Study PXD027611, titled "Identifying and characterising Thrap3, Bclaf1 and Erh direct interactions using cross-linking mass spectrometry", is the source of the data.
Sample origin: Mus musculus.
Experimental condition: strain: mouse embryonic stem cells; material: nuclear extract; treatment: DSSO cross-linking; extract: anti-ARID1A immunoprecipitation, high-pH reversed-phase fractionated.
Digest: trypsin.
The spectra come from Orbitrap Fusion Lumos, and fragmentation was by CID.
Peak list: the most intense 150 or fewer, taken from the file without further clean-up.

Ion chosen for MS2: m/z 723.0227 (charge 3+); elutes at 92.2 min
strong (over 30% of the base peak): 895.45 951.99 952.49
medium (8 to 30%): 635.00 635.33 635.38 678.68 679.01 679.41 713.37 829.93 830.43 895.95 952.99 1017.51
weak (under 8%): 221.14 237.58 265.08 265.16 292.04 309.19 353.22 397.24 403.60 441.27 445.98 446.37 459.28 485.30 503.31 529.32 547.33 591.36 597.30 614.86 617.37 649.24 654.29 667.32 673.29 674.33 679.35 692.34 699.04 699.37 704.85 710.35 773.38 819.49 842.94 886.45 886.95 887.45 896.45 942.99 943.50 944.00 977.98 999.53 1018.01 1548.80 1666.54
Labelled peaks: 951.99 -> b17(2+), 952.49 -> b17(2+) isotope, 895.45 -> b16(2+), 895.95 -> b16(2+) isotope, 830.43 -> b15(2+) isotope, 952.99 -> b17(2+) 2nd isotope, 1017.51 -> b18(2+), 829.93 -> b15(2+), 942.99 -> b17-H2O(2+), 265.08 -> y2, 1018.01 -> b18(2+) isotope, 896.45 -> b16(2+) 2nd isotope, 977.98 -> y17(2+), 773.38 -> b14(2+)
Leading candidate: DPGEVRPDITHQSLLMLMD (90%)
Formula: C92H151N25O31S2; Theoretical neutral mass: 2166.0449 Da; Error: +0.6 ppm; Explained intensity: 59%; Cleavages seen: 6 of 18; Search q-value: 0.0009; From protein: Ribosomal RNA small subunit methyltransferase NEP1 (Emg1, O35130); Organism: Mus musculus; Peptide ends: one end was not made by the enzyme; Order not shown by the fragments: D1-P2, G3-L14